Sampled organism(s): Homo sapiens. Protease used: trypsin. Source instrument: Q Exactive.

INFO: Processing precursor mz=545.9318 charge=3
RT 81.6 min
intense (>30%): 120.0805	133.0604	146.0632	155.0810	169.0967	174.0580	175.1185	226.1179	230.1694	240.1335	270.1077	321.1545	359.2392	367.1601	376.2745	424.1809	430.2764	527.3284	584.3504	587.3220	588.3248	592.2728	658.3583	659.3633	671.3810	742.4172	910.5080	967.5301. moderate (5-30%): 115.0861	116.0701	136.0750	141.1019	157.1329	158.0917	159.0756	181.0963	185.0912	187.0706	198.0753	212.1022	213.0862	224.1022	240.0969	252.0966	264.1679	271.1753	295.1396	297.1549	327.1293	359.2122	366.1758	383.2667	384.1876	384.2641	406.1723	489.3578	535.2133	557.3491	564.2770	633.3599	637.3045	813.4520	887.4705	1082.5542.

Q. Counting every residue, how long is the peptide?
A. Its length is 17 residues.

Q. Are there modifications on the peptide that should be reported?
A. Yes; acetylation on the N-terminus.

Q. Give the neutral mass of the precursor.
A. 1634.774 Da, found by subtracting 1.00728 from the m/z and multiplying the difference by 3.

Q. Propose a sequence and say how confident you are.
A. (+42.01)-MEPGPDGPAASGPAAIR (99%)

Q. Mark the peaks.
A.
671.3810	y7
175.1185	y1
527.3284	y5
430.2764	y4
146.0632	a1
270.1077	GPD internal
584.3504	y6
424.1809	PGPDG internal
742.4172	y8
967.5301	y11
174.0580	b1
367.1601	PGPD internal
359.2392	y3
226.1179	GPA internal
240.1335	PAA internal
910.5080	y10
813.4520	y9
327.1293	GPDG internal
264.1679	y5++
384.1876	PAASG internal
158.0917	y1-NH3
1082.5542	y12
297.1549	GPAA internal
271.1753	y2-NH3